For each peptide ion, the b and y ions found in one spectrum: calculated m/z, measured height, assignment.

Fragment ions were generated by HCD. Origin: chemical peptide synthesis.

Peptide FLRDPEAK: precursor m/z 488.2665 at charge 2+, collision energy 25
Mz 147.113 Int 11 "y1"
Mz 218.150 Int 44 "y2"
Mz 379.695 Int 2 "b6^2"
Mz 415.214 Int 3 "b7^2"
Mz 417.261 Int 1 "b3"
Mz 444.245 Int 85 "y4"
Mz 532.288 Int 100 "b4"
Mz 715.373 Int 2 "y6"
Mz 758.383 Int 53 "b6"
Mz 829.420 Int 19 "b7"

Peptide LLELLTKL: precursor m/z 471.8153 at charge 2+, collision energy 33
Mz 132.102 Int 16 "y1"
Mz 227.175 Int 100 "b2"
Mz 260.197 Int 33 "y2"
Mz 356.218 Int 24 "b3"
Mz 361.245 Int 29 "y3"
Mz 469.302 Int 5 "b4"
Mz 474.329 Int 14 "y4"
Mz 587.413 Int 14 "y5"
Mz 716.455 Int 29 "y6"
Mz 829.539 Int 12 "y7"

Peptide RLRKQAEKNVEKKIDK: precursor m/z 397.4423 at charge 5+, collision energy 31
Mz 147.113 Int 100 "y1"
Mz 213.650 Int 8 "b3^2"
Mz 252.163 Int 10 "y4^2"
Mz 262.140 Int 70 "y2"
Mz 277.698 Int 10 "b4^2"
Mz 316.211 Int 30 "y5^2"
Mz 325.194 Int 8 "y8^3"
Mz 337.545 Int 24 "b8^3"
Mz 341.727 Int 12 "b5^2"
Mz 375.224 Int 57 "y3"
Mz 375.560 Int 34 "b9^3"
Mz 380.732 Int 9 "y6^2"
Mz 408.583 Int 15 "b10^3"
Mz 430.266 Int 26 "y7^2"
Mz 441.767 Int 87 "b7^2"
Mz 487.287 Int 33 "y8^2"
Mz 494.295 Int 11 "b12^3"
Mz 503.319 Int 37 "y4"
Mz 505.815 Int 99 "b8^2"
Mz 536.993 Int 8 "b13^3"
Mz 562.836 Int 37 "b9^2"
Mz 631.414 Int 22 "y5"
Mz 676.891 Int 16 "b11^2"
Mz 760.456 Int 20 "y6"

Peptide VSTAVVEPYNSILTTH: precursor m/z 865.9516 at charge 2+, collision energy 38
Mz 156.077 Int 98 "y1"
Mz 187.108 Int 21 "b2"
Mz 257.124 Int 45 "y2"
Mz 288.155 Int 18 "b3"
Mz 358.172 Int 43 "y3"
Mz 359.193 Int 100 "b4"
Mz 458.261 Int 27 "b5"
Mz 471.256 Int 50 "y4"
Mz 523.269 Int 4 "y9^2"
Mz 584.340 Int 10 "y5"
Mz 671.372 Int 15 "y6"
Mz 785.415 Int 9 "y7"
Mz 948.479 Int 3 "y8"
Mz 1045.531 Int 23 "y9"
Mz 1174.574 Int 4 "y10"
Mz 1273.642 Int 5 "y11"

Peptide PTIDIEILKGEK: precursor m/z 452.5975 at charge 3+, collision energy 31
Mz 147.113 Int 28 "y1"
Mz 199.108 Int 49 "b2"
Mz 231.140 Int 4 "y4^2"
Mz 276.155 Int 4 "y2"
Mz 287.682 Int 14 "y5^2"
Mz 312.192 Int 7 "b3"
Mz 333.177 Int 78 "y3"
Mz 344.224 Int 20 "y6^2"
Mz 408.745 Int 9 "y7^2"
Mz 427.219 Int 100 "b4"
Mz 461.272 Int 74 "y4"
Mz 465.287 Int 33 "y8^2"
Mz 512.308 Int 14 "b9^2"
Mz 522.800 Int 47 "y9^2"
Mz 540.303 Int 35 "b5"
Mz 540.819 Int 2 "b10^2"
Mz 574.356 Int 89 "y5"
Mz 579.342 Int 49 "y10^2"
Mz 605.340 Int 8 "b11^2"
Mz 629.866 Int 45 "y11^2"
Mz 669.345 Int 37 "b6"
Mz 687.440 Int 61 "y6"
Mz 782.429 Int 9 "b7"
Mz 816.483 Int 56 "y7"
Mz 895.513 Int 1 "b8"
Mz 929.567 Int 23 "y8"
Mz 1044.594 Int 65 "y9"

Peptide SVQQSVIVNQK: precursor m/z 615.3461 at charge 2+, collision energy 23
Mz 147.113 Int 8 "y1"
Mz 187.108 Int 50 "b2"
Mz 275.171 Int 10 "y2"
Mz 315.166 Int 56 "b3"
Mz 389.214 Int 76 "y3"
Mz 443.225 Int 22 "b4"
Mz 458.267 Int 3 "y8^2"
Mz 488.283 Int 75 "y4"
Mz 530.257 Int 19 "b5"
Mz 571.830 Int 6 "y10^2"
Mz 601.367 Int 99 "y5"
Mz 629.325 Int 15 "b6"
Mz 700.435 Int 47 "y6"
Mz 742.409 Int 15 "b7"
Mz 787.467 Int 100 "y7"
Mz 841.478 Int 12 "b8"
Mz 915.526 Int 96 "y8"
Mz 1043.584 Int 43 "y9"
Mz 1083.579 Int 3 "b10"

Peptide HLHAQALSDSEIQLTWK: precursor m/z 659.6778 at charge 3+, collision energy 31
Mz 147.113 Int 23 "y1"
Mz 251.150 Int 5 "b2"
Mz 294.156 Int 72 "b5^2"
Mz 329.675 Int 100 "b6^2"
Mz 333.192 Int 18 "y2"
Mz 386.217 Int 8 "b7^2"
Mz 429.733 Int 17 "b8^2"
Mz 434.240 Int 20 "y3"
Mz 459.246 Int 7 "b4"
Mz 487.246 Int 18 "b9^2"
Mz 530.762 Int 8 "b10^2"
Mz 547.324 Int 18 "y4"
Mz 587.305 Int 18 "b5"
Mz 658.342 Int 67 "b6"
Mz 660.346 Int 20 "y11^2"
Mz 675.382 Int 28 "y5"
Mz 715.855 Int 15 "b13^2"
Mz 771.426 Int 17 "b7"
Mz 858.458 Int 7 "b8"
Mz 917.509 Int 13 "y7"
Mz 973.485 Int 8 "b9"
Mz 1004.541 Int 23 "y8"
Mz 1119.568 Int 22 "y9"
Mz 1189.560 Int 15 "b11"
Mz 1206.600 Int 45 "y10"

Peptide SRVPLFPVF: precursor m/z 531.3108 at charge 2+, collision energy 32
Mz 166.086 Int 15 "y1"
Mz 244.140 Int 2 "b2"
Mz 265.155 Int 3 "y2"
Mz 343.209 Int 2 "b3"
Mz 350.711 Int 5 "b6^2"
Mz 362.207 Int 14 "y3"
Mz 399.237 Int 17 "b7^2"
Mz 509.276 Int 1 "y4"
Mz 553.346 Int 18 "b5"
Mz 700.414 Int 100 "b6"
Mz 896.535 Int 13 "b8"

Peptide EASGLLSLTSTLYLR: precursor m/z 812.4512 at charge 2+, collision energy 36
Mz 175.119 Int 25 "y1"
Mz 201.087 Int 10 "b2"
Mz 288.203 Int 6 "y2"
Mz 345.140 Int 6 "b4"
Mz 451.266 Int 7 "y3"
Mz 458.225 Int 7 "b5"
Mz 564.350 Int 5 "y4"
Mz 571.309 Int 5 "b6"
Mz 665.398 Int 13 "y5"
Mz 752.430 Int 21 "y6"
Mz 853.478 Int 42 "y7"
Mz 966.562 Int 37 "y8"
Mz 1053.594 Int 100 "y9"
Mz 1166.678 Int 74 "y10"
Mz 1279.762 Int 6 "y11"
Mz 1336.783 Int 4 "y12"
Mz 1423.816 Int 10 "y13"

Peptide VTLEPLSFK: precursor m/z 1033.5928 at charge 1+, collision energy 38
Mz 147.113 Int 49 "y1"
Mz 201.123 Int 46 "b2"
Mz 294.181 Int 53 "y2"
Mz 314.207 Int 5 "b3"
Mz 381.213 Int 93 "y3"
Mz 443.250 Int 13 "b4"
Mz 494.297 Int 24 "y4"
Mz 540.303 Int 5 "b5"
Mz 591.350 Int 100 "y5"
Mz 720.393 Int 5 "y6"
Mz 833.477 Int 3 "y7"

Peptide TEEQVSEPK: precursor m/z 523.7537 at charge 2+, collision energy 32
Mz 231.098 Int 68 "b2"
Mz 244.166 Int 77 "y2"
Mz 360.140 Int 9 "b3"
Mz 460.240 Int 45 "y4"
Mz 559.309 Int 35 "y5"
Mz 687.367 Int 30 "y6"
Mz 816.410 Int 100 "y7"
Mz 945.452 Int 11 "y8"